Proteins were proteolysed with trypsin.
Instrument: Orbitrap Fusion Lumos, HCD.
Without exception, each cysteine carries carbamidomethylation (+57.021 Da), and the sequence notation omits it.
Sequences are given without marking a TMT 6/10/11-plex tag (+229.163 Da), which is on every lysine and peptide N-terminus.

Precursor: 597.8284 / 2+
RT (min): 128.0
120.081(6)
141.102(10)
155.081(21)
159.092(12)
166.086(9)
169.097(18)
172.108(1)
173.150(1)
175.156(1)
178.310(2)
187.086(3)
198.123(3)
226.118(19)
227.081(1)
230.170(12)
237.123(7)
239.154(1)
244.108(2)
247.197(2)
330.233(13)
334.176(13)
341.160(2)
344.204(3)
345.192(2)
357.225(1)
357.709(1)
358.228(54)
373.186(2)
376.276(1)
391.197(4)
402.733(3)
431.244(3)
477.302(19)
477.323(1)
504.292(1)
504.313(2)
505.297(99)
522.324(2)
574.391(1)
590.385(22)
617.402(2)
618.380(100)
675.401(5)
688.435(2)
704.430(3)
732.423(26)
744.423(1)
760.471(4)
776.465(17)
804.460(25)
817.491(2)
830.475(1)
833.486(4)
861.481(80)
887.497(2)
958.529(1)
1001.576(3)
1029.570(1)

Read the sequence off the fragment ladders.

The neutral mass of the precursor (m/z 597.8284, 2+) is 1193.642 Da.

For the y series, read from the C-terminus and start from water plus a proton (19.018):
y1 166.086: +147.068 = F
y2 237.123: +71.037 = A
y3 334.176: +97.053 = P
y4 391.197: +57.021 = G
Subtract the last y ion from the whole peptide (MH+): 803.45 = residues not identified by this step

b-ion ladder, read starting at the N-terminus, from a single proton (1.007):
b1 358.228: +357.221 = Q with the terminal +229.16
b2 505.297: +147.069 = F
b3 618.380: +113.083 = L/I
b4 804.460: +186.080 = W
b5 861.481: +57.021 = G
b6 958.529: +97.048 = P
b7 1029.570: +71.041 = A
Step from the final b ion to the whole peptide (MH+ - H2O): 147.07 = F

The spectrum matches QFLWGPAF, whose calculated mass is 1193.644 Da. The ladders do not distinguish L from I.

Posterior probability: 99%
What each peak is: {"618.380": "b3", "505.297": "b2", "861.481": "b5", "358.228": "b1", "804.460": "b4", "590.385": "a3", "155.081": "GP internal", "477.302": "a2", "226.118": "GPA internal", "169.097": "PA internal", "776.465": "a4", "334.176": "y3", "330.233": "a1", "230.170": "cleaved tag", "159.092": "imm. W", "141.102": "PA-CO internal", "166.086": "y1", "237.123": "y2", "120.081": "imm. F", "833.486": "a5", "391.197": "y4", "1001.576": "a7", "244.108": "WG internal", "341.160": "WGP internal", "373.186": "y4-H2O", "958.529": "b6", "1029.570": "b7"}